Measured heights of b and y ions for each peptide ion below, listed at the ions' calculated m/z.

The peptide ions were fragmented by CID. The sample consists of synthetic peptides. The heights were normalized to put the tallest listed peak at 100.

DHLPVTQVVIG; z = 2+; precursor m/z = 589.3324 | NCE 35
189.123 | 4 (y2)
253.093 | 1 (b2)
288.192 | 1 (y3)
332.177 | 1 (b6²⁺)
366.177 | 1 (b3)
387.260 | 1 (y4)
396.206 | 1 (b7²⁺)
445.740 | 6 (b8²⁺)
463.230 | 1 (b4)
495.274 | 42 (b9²⁺)
515.319 | 1 (y5)
551.816 | 100 (b10²⁺)
562.298 | 2 (b5)
616.366 | 1 (y6)
663.346 | 1 (b6)
715.435 | 1 (y7)
791.405 | 2 (b7)
812.488 | 1 (y8)
890.473 | 5 (b8)
925.572 | 1 (y9)
989.541 | 26 (b9)

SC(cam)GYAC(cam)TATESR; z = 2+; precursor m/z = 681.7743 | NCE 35
248.070 | 16 (b2)
262.151 | 11 (y2)
305.091 | 16 (b3)
391.194 | 11 (y3)
412.682 | 1 (y7²⁺)
448.201 | 2 (y8²⁺)
468.155 | 22 (b4)
492.241 | 31 (y4)
529.732 | 2 (y9²⁺)
539.192 | 19 (b5)
558.243 | 4 (y10²⁺)
563.278 | 22 (y5)
638.258 | 9 (y11²⁺)
664.326 | 44 (y6)
699.223 | 7 (b6)
800.270 | 5 (b7)
824.357 | 74 (y7)
871.307 | 11 (b8)
895.394 | 100 (y8)
972.355 | 5 (b9)
1058.457 | 25 (y9)
1101.398 | 13 (b10)
1115.479 | 83 (y10)
1188.430 | 3 (b11)

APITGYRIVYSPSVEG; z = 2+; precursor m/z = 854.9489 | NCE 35
282.181 | 1 (b3)
304.150 | 2 (y3)
383.229 | 2 (b4)
391.182 | 1 (y4)
440.250 | 1 (b5)
486.287 | 1 (b9²⁺)
488.235 | 43 (y5)
553.796 | 1 (y10²⁺)
567.819 | 1 (b10²⁺)
575.267 | 44 (y6)
603.314 | 3 (b6)
611.335 | 2 (b11²⁺)
635.327 | 1 (y11²⁺)
659.861 | 4 (b12²⁺)
703.377 | 11 (b13²⁺)
714.362 | 1 (y13²⁺)
738.330 | 26 (y7)
752.912 | 28 (b14²⁺)
759.415 | 10 (b7)
770.904 | 1 (y14²⁺)
817.433 | 61 (b15²⁺)
819.430 | 5 (y15²⁺)
837.399 | 9 (y8)
872.499 | 10 (b8)
950.483 | 3 (y9)
971.567 | 64 (b9)
1106.584 | 5 (y10)
1134.631 | 100 (b10)
1221.663 | 82 (b11)
1269.647 | 3 (y11)
1318.715 | 1 (b12)
1326.669 | 5 (y12)
1405.747 | 4 (b13)
1427.717 | 6 (y13)
1504.816 | 6 (b14)
1540.801 | 1 (y14)
1637.853 | 1 (y15)

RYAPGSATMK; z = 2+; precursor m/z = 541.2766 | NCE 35
269.139 | 1 (y5²⁺)
273.145 | 1 (b5²⁺)
278.153 | 27 (y2)
297.649 | 1 (y6²⁺)
316.661 | 2 (b6²⁺)
320.172 | 5 (b2)
346.176 | 1 (y7²⁺)
352.180 | 2 (b7²⁺)
379.201 | 25 (y3)
381.694 | 1 (y8²⁺)
391.209 | 30 (b3)
402.704 | 18 (b8²⁺)
450.238 | 8 (y4)
468.224 | 3 (b9²⁺)
488.262 | 6 (b4)
537.270 | 1 (y5)
545.283 | 4 (b5)
594.292 | 3 (y6)
632.315 | 17 (b6)
691.344 | 30 (y7)
703.352 | 52 (b7)
762.381 | 10 (y8)
804.400 | 100 (b8)
925.445 | 18 (y9)
935.440 | 99 (b9)